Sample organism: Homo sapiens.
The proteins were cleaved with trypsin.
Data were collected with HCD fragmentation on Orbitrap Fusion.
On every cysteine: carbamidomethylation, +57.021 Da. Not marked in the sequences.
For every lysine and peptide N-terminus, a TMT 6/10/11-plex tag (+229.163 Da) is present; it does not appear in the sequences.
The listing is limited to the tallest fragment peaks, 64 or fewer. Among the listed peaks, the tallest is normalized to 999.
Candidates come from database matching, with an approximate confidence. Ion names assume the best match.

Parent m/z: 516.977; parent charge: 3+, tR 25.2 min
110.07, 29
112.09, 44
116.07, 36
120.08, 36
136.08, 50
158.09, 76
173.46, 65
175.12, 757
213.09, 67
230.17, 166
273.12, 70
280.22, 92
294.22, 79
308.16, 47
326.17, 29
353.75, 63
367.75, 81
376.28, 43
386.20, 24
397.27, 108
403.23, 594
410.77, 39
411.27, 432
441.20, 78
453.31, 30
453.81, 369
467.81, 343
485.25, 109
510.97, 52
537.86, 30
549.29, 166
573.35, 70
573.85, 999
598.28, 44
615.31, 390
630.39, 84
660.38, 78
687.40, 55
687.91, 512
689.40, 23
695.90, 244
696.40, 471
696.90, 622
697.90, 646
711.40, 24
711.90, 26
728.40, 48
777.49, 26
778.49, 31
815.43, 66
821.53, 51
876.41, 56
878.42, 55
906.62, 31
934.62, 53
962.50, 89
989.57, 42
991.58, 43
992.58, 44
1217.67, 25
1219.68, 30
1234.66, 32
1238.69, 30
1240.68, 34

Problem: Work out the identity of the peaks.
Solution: y(1) 175.12 | y(3) 403.23 | y(5) 615.31 | y(5)(2+) 308.16 | y(6) 728.40 | y(7) 815.43 | y(8) 962.50 | b(1)(2+) 294.22 | b(2)(2+) 367.75 | b(3) 821.53 | b(3)(2+) 411.27 | b(4) 934.62 | b(4)(2+) 467.81 | b(6)(2+) 573.85 | b(7)(2+) 630.39 | b(8)(2+) 687.91 | y(1)-NH3 158.09 | y(2)-NH3 273.12 | y(3)-NH3 386.20 | y(5)-NH3 598.28 | a(4) 906.62 | prec-H2O(3+) 510.97 | internal-PD 213.09 | internal-IPD 326.17 | internal-PDLD 441.20 | immonium R-NH3 112.09 | immonium F 120.08 | tag ion 230.17

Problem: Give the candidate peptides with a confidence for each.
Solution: KFSIPDLDR
How sure: 99%

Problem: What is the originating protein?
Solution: Protein DPCD (DPCD, Q9BVM2), residues 139 to 147.

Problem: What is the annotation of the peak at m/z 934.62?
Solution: The peak at m/z 934.62 is assigned to b(4), which represents the first 4 residues (KFSI), charge 1+.

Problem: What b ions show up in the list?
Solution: b1, b2, b3, b4, b6, b7 and b8.

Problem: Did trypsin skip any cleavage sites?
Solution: 1 found, after K1.